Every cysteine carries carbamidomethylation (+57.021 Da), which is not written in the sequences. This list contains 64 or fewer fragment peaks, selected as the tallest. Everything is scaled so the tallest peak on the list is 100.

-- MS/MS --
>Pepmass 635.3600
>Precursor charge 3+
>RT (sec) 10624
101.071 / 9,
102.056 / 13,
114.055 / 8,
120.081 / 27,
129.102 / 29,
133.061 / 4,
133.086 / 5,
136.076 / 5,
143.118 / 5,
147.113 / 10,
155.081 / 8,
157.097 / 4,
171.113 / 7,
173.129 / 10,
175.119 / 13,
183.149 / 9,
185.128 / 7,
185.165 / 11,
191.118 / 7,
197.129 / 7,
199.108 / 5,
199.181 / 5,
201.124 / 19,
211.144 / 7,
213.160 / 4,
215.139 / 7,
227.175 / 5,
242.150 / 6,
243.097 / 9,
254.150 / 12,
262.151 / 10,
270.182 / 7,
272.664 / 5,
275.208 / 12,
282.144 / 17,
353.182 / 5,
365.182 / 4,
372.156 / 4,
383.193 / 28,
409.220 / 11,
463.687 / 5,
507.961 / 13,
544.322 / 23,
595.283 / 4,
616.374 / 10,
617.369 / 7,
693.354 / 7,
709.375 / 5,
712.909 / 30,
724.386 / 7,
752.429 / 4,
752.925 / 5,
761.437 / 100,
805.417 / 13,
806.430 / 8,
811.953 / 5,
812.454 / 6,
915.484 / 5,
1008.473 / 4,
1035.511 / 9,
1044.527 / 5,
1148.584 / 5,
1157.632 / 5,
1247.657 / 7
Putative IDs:
1. [Gln->pyro-Glu]-QAVTPPGLQEAINDLVKK | 0.90
Molecular formula: C85H142N22O27
Theoretical neutral mass: 1903.0415 Da
Mass error: +8.8 ppm
Matched intensity: 44%
Source protein: Phosphoacetylglucosamine mutase (PGM3, O95394)
Position in protein: 470-487
Organism: Homo sapiens
Observed mass: 1903.058 Da
Peaks accounted for: 147.113 is y1, 275.208 is y2, 712.909 is y13++, 761.437 is y14++, 811.953 is y15++, 282.144 is b3, 383.193 is b4, 129.102 is y1-H2O, 752.429 is y14-H2O++, 752.925 is y14-NH3++, 365.182 is b4-H2O, 155.081 is a2, 254.150 is a3, 353.182 is int. TPPG, 101.071 is imm. Q, 102.056 is imm. E, 812.454 is y15++ isotope

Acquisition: Taxon: Homo sapiens. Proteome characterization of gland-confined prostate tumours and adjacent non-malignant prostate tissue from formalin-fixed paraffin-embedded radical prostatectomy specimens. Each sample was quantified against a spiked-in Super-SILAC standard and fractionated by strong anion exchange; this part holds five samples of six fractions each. The digesting enzyme was trypsin. Note that fragmentation was by HCD.